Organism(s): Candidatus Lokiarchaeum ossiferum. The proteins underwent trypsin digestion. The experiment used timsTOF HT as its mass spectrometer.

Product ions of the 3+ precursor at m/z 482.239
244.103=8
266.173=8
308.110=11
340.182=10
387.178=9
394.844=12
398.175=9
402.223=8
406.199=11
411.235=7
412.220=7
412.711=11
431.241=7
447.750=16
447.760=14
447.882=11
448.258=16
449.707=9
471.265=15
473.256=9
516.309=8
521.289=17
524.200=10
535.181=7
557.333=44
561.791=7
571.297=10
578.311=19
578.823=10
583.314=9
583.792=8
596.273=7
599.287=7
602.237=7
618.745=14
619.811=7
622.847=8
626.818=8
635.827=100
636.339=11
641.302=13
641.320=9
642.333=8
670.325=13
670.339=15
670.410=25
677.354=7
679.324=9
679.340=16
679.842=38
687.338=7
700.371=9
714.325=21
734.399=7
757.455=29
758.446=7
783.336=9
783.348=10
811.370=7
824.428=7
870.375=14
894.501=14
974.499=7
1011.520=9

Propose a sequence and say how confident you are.
* SSDNFHSLPLEAK (99%)

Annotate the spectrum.
557.333,y5
670.410,y6
757.455,y7
894.501,y8
447.760,y8^2
521.289,y9^2
578.311,y10^2
635.827,y11^2
679.340,y12^2
626.818,y11-H2O^2
670.339,y12-H2O^2
870.375,b8-H2O
641.302,b12-NH3^2